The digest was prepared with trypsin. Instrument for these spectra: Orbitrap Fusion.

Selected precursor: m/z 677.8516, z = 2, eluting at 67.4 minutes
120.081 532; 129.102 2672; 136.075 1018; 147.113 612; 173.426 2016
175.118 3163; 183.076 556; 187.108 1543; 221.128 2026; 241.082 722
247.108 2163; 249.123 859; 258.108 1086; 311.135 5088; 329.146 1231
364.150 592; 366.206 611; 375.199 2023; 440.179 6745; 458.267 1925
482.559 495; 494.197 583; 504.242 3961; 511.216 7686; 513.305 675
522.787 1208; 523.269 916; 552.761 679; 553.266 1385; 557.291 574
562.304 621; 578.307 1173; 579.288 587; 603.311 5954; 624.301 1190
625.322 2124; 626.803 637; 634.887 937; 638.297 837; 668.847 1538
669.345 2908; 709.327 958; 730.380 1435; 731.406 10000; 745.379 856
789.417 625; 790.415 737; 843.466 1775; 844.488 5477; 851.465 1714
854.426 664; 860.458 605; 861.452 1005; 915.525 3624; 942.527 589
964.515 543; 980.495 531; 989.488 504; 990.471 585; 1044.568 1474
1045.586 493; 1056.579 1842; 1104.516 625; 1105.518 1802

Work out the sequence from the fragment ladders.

Precursor neutral mass is 1353.689 Da (m/z 677.8516, charge state 2+).

y ions: C-terminus first, starting mass water plus a proton (19.018):
y1 175.118: +156.100 = R
y3 375.199: +200.081 = a gap that fits A + E, or C + P (order open)
y4 504.242: +129.043 = E
y5 603.311: +99.069 = V
y6 731.406: +128.095 = K
y7 844.488: +113.082 = L/I
y8 915.525: +71.037 = A
y9 1044.568: +129.043 = E
Gap between the last y ion and the whole peptide (MH+): 310.13 = a gap that fits F + Y (order open)

b series, read from the N-terminus, starting from a proton (1.007):
b? 183.076: +182.069 = a stretch of undetermined residues
b? 311.135: +128.059 = Q
b? 440.179: +129.044 = E
b? 511.216: +71.037 = A
b? 624.301: +113.085 = L/I
b? 851.465: +227.164 = a gap that fits K + V (order open)

Partial sequence: {182.069}QEALKVE{200.081}R. L is written for L/I.

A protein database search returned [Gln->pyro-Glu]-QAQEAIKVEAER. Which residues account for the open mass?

- [Gln->pyro-Glu]-QA: calculated 182.069, observed 182.069
- AE: calculated 200.080, observed 200.081
Its calculated mass is 1353.689 Da, and the precursor gives 1353.689.

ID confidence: firm, 99%
Matched peaks: 175.118 [y1]; 183.076 [b2]; 258.108 [internal-QE]; 311.135 [b3]; 329.146 [internal-AQE]; 366.206 [y6 2+]; 375.199 [y3]; 440.179 [b4]; 458.267 [y8 2+]; 504.242 [y4]; 511.216 [b5]; 522.787 [y9 2+]; 578.307 [y10-NH3 2+]; 603.311 [y5]; 624.301 [b6]; 668.847 [p-H2O 2+]; 669.345 [p-NH3 2+]; 731.406 [y6]; 844.488 [y7]; 851.465 [b8]; 915.525 [y8]; 1044.568 [y9]